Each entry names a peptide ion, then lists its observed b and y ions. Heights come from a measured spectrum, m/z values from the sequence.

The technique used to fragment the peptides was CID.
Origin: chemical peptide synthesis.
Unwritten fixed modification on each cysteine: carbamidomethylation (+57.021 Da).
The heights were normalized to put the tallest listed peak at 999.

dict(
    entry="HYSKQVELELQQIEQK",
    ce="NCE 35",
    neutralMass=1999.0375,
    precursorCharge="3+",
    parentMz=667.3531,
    data=[
    (259.153, 28, "y4++"),
    (275.171, 174, "y2"),
    (301.130, 323, "b2"),
    (322.661, 31, "b5++"),
    (323.182, 8, "y5++"),
    (372.195, 139, "b6++"),
    (387.211, 161, "y6++"),
    (388.162, 80, "b3"),
    (404.214, 320, "y3"),
    (436.717, 136, "b7++"),
    (443.753, 159, "y7++"),
    (493.259, 428, "b8++"),
    (508.275, 39, "y8++"),
    (516.257, 60, "b4"),
    (517.298, 411, "y4"),
    (557.780, 605, "b9++"),
    (564.817, 74, "y9++"),
    (614.322, 532, "b10++"),
    (629.338, 143, "y10++"),
    (644.315, 143, "b5"),
    (645.357, 696, "y5"),
    (678.872, 151, "y11++"),
    (742.381, 669, "b12++"),
    (742.901, 669, "y12++"),
    (743.383, 274, "b6"),
    (773.415, 839, "y6"),
    (798.923, 999, "b13++"),
    (806.949, 120, "y13++"),
    (850.465, 621, "y14++"),
    (863.444, 860, "b14++"),
    (872.426, 461, "b7"),
    (886.499, 791, "y7"),
    (927.473, 714, "b15++"),
    (931.997, 610, "y15++"),
    (985.510, 191, "b8"),
    (1015.542, 477, "y8"),
    (1114.553, 163, "b9"),
    (1128.626, 281, "y9"),
    (1227.637, 68, "b10"),
    (1257.668, 88, "y10"),
    (1355.695, 13, "b11"),
    (1356.737, 35, "y11"),
    (1484.796, 11, "y12"),
    (1596.838, 5, "b13")
]
)

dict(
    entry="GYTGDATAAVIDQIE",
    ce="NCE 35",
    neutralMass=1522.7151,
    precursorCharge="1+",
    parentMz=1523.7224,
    data=[
    (494.188, 16, "b5"),
    (504.230, 6, "y4"),
    (565.225, 26, "b6"),
    (617.314, 29, "y5"),
    (666.273, 21, "b7"),
    (716.383, 51, "y6"),
    (737.310, 37, "b8"),
    (787.420, 82, "y7"),
    (808.347, 70, "b9"),
    (858.457, 65, "y8"),
    (907.416, 278, "b10"),
    (959.504, 36, "y9"),
    (1020.500, 323, "b11"),
    (1030.542, 31, "y10"),
    (1135.527, 188, "b12"),
    (1145.568, 12, "y11"),
    (1202.590, 38, "y12"),
    (1263.585, 396, "b13"),
    (1303.638, 38, "y13"),
    (1376.669, 999, "b14"),
    (1466.701, 11, "y14")
]
)

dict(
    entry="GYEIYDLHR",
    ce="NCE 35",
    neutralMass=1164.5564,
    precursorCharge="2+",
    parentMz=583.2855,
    data=[
    (175.119, 38, "y1"),
    (221.092, 269, "b2"),
    (312.178, 120, "y2"),
    (350.135, 360, "b3"),
    (352.180, 18, "y5++"),
    (408.722, 74, "y6++"),
    (425.262, 155, "y3"),
    (463.219, 110, "b4"),
    (473.243, 299, "y7++"),
    (496.230, 2, "b8++"),
    (540.289, 332, "y4"),
    (554.775, 38, "y8++"),
    (626.282, 40, "b5"),
    (703.352, 999, "y5"),
    (741.309, 50, "b6"),
    (816.436, 528, "y6"),
    (854.393, 47, "b7"),
    (945.479, 186, "y7"),
    (991.452, 146, "b8")
]
)

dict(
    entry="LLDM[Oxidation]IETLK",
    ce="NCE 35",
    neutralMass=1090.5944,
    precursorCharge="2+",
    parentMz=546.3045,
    data=[
    (227.175, 132, "b2"),
    (245.647, 1, "y4++"),
    (260.197, 14, "y2"),
    (302.189, 2, "y5++"),
    (342.202, 33, "b3"),
    (361.245, 96, "y3"),
    (433.220, 154, "y7++"),
    (489.238, 38, "b4"),
    (490.287, 220, "y4"),
    (602.322, 44, "b5"),
    (603.371, 67, "y5"),
    (731.364, 56, "b6"),
    (750.407, 66, "y6"),
    (832.412, 22, "b7"),
    (865.434, 999, "y7"),
    (945.496, 36, "b8"),
    (978.518, 61, "y8")
]
)

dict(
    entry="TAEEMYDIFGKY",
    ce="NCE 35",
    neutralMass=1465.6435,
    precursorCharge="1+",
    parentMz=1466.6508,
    data=[
    (431.177, 63, "b4"),
    (514.266, 309, "y4"),
    (562.218, 248, "b5"),
    (627.350, 701, "y5"),
    (725.281, 292, "b6"),
    (742.377, 544, "y6"),
    (840.308, 934, "b7"),
    (905.440, 350, "y7"),
    (953.392, 999, "b8"),
    (1036.481, 519, "y8"),
    (1100.460, 512, "b9"),
    (1157.482, 325, "b10"),
    (1165.523, 511, "y9"),
    (1285.577, 273, "b11"),
    (1294.566, 321, "y10"),
    (1365.603, 64, "y11")
]
)

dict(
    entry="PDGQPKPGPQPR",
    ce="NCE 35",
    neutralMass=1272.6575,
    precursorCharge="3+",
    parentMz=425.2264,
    data=[
    (175.119, 13, "y1"),
    (213.087, 153, "b2"),
    (249.145, 46, "y4++"),
    (270.108, 51, "b3"),
    (272.172, 88, "y2"),
    (312.161, 69, "b6++"),
    (326.182, 417, "y6++"),
    (360.687, 32, "b7++"),
    (389.198, 52, "b8++"),
    (390.230, 47, "y7++"),
    (398.167, 346, "b4"),
    (400.230, 19, "y3"),
    (437.725, 11, "b9++"),
    (438.756, 615, "y8++"),
    (495.220, 132, "b5"),
    (497.283, 69, "y4"),
    (501.754, 24, "b10++"),
    (502.785, 78, "y9++"),
    (531.296, 999, "y10++"),
    (550.280, 13, "b11++"),
    (554.305, 76, "y5"),
    (588.810, 639, "y11++"),
    (623.315, 70, "b6"),
    (651.357, 793, "y6"),
    (720.367, 4, "b7"),
    (777.389, 4, "b8"),
    (779.452, 1, "y7"),
    (874.442, 1, "b9"),
    (876.505, 31, "y8"),
    (1002.500, 1, "b10"),
    (1004.564, 1, "y9")
]
)

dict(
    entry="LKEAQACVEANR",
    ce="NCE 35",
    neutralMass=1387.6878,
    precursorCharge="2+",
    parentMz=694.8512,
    data=[
    (242.186, 131, "b2"),
    (289.162, 41, "y2"),
    (321.184, 1, "b6++"),
    (360.199, 191, "y3"),
    (371.229, 203, "b3"),
    (374.674, 3, "y6++"),
    (401.200, 8, "b7++"),
    (410.193, 4, "y7++"),
    (442.266, 109, "b4"),
    (474.222, 9, "y8++"),
    (489.242, 289, "y4"),
    (509.740, 9, "y9++"),
    (515.255, 5, "b9++"),
    (570.325, 131, "b5"),
    (574.262, 6, "y10++"),
    (588.310, 165, "y5"),
    (638.309, 457, "y11++"),
    (641.362, 207, "b6"),
    (748.341, 450, "y6"),
    (801.392, 65, "b7"),
    (819.378, 812, "y7"),
    (900.461, 144, "b8"),
    (947.436, 486, "y8"),
    (1018.473, 631, "y9"),
    (1029.503, 177, "b9"),
    (1100.541, 50, "b10"),
    (1147.516, 999, "y10"),
    (1214.583, 52, "b11"),
    (1275.611, 3, "y11")
]
)